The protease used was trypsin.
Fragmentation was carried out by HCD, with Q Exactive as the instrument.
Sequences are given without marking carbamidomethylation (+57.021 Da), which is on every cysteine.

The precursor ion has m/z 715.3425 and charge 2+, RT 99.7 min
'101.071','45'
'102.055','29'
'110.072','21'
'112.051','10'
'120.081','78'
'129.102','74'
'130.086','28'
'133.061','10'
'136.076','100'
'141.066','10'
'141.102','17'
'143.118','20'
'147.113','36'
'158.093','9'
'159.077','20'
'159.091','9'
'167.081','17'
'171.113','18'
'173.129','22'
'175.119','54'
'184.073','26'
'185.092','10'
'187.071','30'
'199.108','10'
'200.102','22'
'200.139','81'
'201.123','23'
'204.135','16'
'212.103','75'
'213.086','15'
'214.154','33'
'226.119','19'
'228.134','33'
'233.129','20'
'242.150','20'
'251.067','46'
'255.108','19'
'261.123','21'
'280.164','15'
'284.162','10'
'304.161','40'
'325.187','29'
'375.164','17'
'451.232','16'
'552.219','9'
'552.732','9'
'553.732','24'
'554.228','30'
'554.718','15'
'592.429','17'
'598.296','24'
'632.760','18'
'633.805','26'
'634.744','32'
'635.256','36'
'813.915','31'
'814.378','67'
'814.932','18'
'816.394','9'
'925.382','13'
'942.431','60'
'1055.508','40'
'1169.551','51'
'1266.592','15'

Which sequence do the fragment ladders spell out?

The neutral mass is 1428.670 Da for the 2+ precursor at m/z 715.3425.

y fragments, read from the C-terminus, starting with one water and one proton (19.018):
y1 175.119: +156.101 = R
y2 304.161: +129.042 = E
y3 451.232: +147.071 = F
y4 598.296: +147.064 = F
y6 814.378: +216.082 = a gap consistent with D + T, or E + S
y7 942.431: +128.053 = Q
y8 1055.508: +113.077 = L/I
y9 1169.551: +114.043 = N
y10 1266.592: +97.041 = P
Last y ion to MH+: 163.09 = Y

The b ions, taken from the N-terminus, build up from a proton (1.007):
b2 261.123: +260.116 = a gap consistent with L/I + M(+15.99), or P + Y
b3 375.164: +114.041 = N

Putting the steps together: YPNLQ[216.082 Da]FFER. This is not a full sequence. Mass does not tell L from I, so L stands for either.

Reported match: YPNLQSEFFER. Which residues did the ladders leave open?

216.082 Da is SE, whose residues add up to 216.075.
The whole peptide comes to 1428.667 Da, against 1428.670 measured.

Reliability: very high, 99%
What each peak is: 175.119 y1+; 304.161 y2+; 451.232 y3+; 598.296 y4+; 814.378 y6+; 942.431 y7+; 1055.508 y8+; 1169.551 y9+; 1266.592 y10+; 633.805 y10++; 261.123 b2+; 375.164 b3+; 158.093 y1-NH3+; 233.129 a2+; 325.187 internal PNL; 101.071 Q immonium; 102.055 E immonium; 120.081 F immonium; 136.076 Y immonium